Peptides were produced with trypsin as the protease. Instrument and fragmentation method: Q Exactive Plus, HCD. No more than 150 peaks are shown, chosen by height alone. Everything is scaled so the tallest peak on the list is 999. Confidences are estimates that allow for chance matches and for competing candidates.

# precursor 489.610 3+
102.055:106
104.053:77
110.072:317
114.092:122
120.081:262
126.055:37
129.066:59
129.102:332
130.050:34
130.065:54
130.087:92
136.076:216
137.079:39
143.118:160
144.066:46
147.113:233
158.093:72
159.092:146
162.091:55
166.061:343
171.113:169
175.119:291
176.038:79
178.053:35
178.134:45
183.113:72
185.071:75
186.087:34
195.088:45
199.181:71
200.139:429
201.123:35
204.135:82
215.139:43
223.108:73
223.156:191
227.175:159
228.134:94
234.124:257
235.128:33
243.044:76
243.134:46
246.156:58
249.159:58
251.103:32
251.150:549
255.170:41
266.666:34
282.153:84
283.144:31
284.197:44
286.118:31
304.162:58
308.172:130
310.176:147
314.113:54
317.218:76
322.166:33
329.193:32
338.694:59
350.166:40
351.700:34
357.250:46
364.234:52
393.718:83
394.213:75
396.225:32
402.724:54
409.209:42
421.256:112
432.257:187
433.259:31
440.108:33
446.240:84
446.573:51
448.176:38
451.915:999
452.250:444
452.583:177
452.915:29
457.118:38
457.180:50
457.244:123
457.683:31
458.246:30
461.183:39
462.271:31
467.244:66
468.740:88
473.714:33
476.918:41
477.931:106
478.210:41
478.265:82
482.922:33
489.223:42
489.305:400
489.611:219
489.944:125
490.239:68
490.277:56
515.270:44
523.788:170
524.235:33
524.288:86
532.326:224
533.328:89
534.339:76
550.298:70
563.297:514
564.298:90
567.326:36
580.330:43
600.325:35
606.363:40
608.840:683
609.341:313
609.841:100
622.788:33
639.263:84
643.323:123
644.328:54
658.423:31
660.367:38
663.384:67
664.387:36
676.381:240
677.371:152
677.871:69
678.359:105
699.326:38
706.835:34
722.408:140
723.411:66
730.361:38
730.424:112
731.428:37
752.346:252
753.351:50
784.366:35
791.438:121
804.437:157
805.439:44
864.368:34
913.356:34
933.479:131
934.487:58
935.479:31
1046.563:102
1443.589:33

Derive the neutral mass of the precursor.
Evaluating 3 × (m/z − 1.00728) gives 1465.808 Da.

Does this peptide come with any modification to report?
None.

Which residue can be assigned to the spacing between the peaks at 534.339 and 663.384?
Delta = 129.045; match: glutamate (E) (residue mass 129.043).

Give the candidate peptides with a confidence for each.
- IHGILEQIMKER: 99%

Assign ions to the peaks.
102.055 E immonium, 104.053 M immonium, 110.072 H immonium, 158.093 y1-17, 175.119 y1, 223.156 a2, 251.150 b2, 282.153 y4^2, 284.197 internal-GIL, 304.162 y2, 308.172 b3, 338.694 y5^2, 393.718 y6-18^2, 394.213 y6-17^2, 396.225 b7^2, 402.724 y6^2, 421.256 b4, 432.257 y3, 433.259 y3 iso1, 451.915 y11^3, 452.250 y11^3 iso1, 452.583 y11^3 iso2, 452.915 y11^3 iso3, 467.244 y7^2, 489.611 p^3, 489.944 p^3 iso1, 490.277 p^3 iso2, 515.270 y8-17^2, 523.788 y8^2, 524.288 y8^2 iso1, 534.339 b5, 563.297 y4, 564.298 y4 iso1, 580.330 y9^2, 600.325 y10-17^2, 608.840 y10^2, 609.341 y10^2 iso1, 609.841 y10^2 iso2, 663.384 b6, 664.387 b6 iso1, 676.381 y5, 677.371 y11^2, 677.871 y11^2 iso1, 791.438 b7, 804.437 y6, 805.439 y6 iso1, 933.479 y7, 934.487 y7 iso1, 1046.563 y8